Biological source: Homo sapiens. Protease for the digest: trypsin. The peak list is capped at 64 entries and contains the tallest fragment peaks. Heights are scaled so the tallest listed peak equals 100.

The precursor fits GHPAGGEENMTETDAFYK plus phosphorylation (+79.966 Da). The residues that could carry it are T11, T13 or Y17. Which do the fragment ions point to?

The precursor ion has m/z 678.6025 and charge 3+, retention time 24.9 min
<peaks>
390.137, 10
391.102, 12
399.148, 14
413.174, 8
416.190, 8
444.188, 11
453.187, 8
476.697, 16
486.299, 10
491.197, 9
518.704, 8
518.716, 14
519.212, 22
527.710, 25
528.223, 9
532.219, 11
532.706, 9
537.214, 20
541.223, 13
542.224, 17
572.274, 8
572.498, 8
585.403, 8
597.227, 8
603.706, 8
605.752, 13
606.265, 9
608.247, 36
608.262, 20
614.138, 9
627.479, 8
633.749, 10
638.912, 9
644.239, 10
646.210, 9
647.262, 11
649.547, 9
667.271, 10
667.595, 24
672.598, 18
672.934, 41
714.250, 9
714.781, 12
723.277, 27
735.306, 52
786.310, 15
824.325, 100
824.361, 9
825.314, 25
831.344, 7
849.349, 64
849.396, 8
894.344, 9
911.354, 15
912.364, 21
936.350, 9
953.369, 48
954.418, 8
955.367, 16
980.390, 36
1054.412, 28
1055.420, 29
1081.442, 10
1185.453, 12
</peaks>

When tested against y3 at 537.214, y4 at 608.247 and y5 at 723.277, the placement at Y17 holds and the placement at T13 does not. y4 at 608.247, y6 at 824.325 and y7 at 953.369 can be matched with the modification on Y17, but not with it on T11. The modification sits at Y17, so the peptide is GHPAGGEENMTETDAFY(ph)K.

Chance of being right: 0.99
Interpreted peaks:
- 390.137: y2
- 391.102: int FY(ph)
- 518.704: y8-H2O²⁺
- 527.710: y8²⁺
- 532.219: b11-H2O²⁺
- 532.706: b11-NH3²⁺
- 537.214: y3
- 541.223: b11²⁺
- 597.227: b12-NH3²⁺
- 605.752: b12²⁺
- 606.265: b7
- 608.247: y4
- 647.262: b13-H2O²⁺
- 672.598: precursor-H2O³⁺
- 672.934: precursor-NH3³⁺
- 714.781: y11²⁺
- 723.277: y5
- 735.306: b8
- 824.325: y6
- 831.344: b9-H2O
- 849.349: b9
- 911.354: y16-H2O²⁺
- 936.350: y7-NH3
- 953.369: y7
- 980.390: b10
- 1054.412: y8
- 1055.420: y8+i
- 1081.442: b11
- 1185.453: y9